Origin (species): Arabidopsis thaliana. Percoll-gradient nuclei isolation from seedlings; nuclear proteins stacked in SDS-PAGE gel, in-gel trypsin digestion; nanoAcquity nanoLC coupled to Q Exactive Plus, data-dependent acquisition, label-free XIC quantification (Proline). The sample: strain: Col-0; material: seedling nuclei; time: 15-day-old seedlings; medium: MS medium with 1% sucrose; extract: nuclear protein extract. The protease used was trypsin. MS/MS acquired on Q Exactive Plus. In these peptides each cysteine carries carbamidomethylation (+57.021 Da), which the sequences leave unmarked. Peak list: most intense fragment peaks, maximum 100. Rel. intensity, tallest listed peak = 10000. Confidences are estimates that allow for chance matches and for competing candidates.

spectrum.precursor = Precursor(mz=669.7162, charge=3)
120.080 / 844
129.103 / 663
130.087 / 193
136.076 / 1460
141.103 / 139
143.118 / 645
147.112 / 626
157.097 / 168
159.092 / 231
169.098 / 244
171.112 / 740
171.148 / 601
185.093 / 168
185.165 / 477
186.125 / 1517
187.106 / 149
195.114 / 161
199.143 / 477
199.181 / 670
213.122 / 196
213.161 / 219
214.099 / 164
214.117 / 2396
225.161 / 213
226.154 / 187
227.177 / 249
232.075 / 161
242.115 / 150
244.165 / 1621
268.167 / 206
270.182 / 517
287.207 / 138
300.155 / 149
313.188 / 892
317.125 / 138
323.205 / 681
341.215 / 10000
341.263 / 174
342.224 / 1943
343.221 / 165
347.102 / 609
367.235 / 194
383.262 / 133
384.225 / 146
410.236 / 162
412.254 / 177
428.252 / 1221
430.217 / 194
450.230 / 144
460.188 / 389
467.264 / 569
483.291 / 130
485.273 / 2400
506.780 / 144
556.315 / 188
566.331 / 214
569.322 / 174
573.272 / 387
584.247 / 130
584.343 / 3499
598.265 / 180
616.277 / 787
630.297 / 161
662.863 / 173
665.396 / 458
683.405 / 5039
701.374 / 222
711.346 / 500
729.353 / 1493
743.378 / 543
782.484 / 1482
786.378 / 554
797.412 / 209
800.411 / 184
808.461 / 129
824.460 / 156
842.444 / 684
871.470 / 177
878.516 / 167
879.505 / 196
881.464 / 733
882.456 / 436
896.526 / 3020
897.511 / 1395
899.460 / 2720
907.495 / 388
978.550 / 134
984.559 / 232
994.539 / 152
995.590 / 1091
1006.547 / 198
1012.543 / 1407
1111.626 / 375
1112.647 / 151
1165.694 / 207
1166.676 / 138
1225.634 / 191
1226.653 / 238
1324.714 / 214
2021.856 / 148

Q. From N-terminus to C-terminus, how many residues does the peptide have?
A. 20 amino acid residues.

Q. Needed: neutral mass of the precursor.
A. The expression (m/z − 1.00728) × 3 evaluates to 2006.127 Da.

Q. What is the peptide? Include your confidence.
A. LGVCADLLGLVNVVVGSPPK (0.99)

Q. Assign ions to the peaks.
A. y1 147.112, y2 244.165, y3 341.215, y4 428.252, y5 485.273, y6 584.343, y7 683.405, y8 782.484, y9 896.526, y10 995.590, y12 1165.694, b2 171.112, b3 270.182, b4 430.217, b6 616.277, b7 729.353, b8 842.444, b9 899.460, b10 1012.543, b11 1111.626, b13 1324.714, y1-H2O 129.103, y1-NH3 130.087, y2-H2O 226.154, y3-H2O 323.205, y4-H2O 410.236, y5-H2O 467.264, y6-H2O 566.331, y7-H2O 665.396, y9-H2O 878.516, y9-NH3 879.505, y10-NH3 978.550, b6-H2O 598.265, b7-H2O 711.346, b9-H2O 881.464, b10-H2O 994.539, a2 143.118, a9 871.470, a10 984.559, int(GV) 157.097, int(VV-CO) 171.148, int(SP) 185.093, int(LV-CO) 185.165, int(VN-CO) 186.125, int(PP) 195.114, int(VV) 199.143, int(LL-CO) 199.181, int(LV) 213.161, int(VN) 214.117, int(LL) 227.177, int(CA) 232.075, int(GSP) 242.115, int(ADL) 300.155, int(VNV) 313.188, int(GVC) 317.125, int(CAD) 347.102, int(GLVN) 384.225, int(VNVV) 412.254, int(CADL) 460.188

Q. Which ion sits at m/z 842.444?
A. m/z 842.444: b8, the first 8 residues (LGVCADLL), charge 1+.